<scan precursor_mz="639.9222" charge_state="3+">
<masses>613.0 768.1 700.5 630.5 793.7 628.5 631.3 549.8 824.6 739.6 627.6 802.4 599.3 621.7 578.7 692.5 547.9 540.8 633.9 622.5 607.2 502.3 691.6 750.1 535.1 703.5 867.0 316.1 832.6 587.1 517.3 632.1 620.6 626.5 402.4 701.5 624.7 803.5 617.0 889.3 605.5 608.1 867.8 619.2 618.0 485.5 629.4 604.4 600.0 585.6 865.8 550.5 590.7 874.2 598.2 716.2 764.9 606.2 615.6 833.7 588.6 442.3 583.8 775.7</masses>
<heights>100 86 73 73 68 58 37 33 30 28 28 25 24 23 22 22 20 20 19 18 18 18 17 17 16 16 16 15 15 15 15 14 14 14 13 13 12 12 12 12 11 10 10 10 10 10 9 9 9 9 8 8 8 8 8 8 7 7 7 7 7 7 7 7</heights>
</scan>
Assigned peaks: y4 402.4 | y5 517.3 | y9++ 485.5 | y10++ 549.8 | y13++ 700.5 | y14++ 764.9 | y15++ 793.7 | y16++ 867.0
Shortlist:
- QGM(+15.99)GEEGDEHEADDGLGR - 99%
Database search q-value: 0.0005; Observed mass: 1916.745 Da

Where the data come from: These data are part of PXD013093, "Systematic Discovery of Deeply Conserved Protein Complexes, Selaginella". The specimen is from Selaginella moellendorffii. Recorded for this sample: run type: fraction series; material: green tissue; extract: native protein extract, size exclusion chromatography; fraction: SEC fraction 06. The proteins had been digested by trypsin. The instrument was Orbitrap Fusion Lumos. Fragment masses are of low resolution, good to about 0.5 m/z.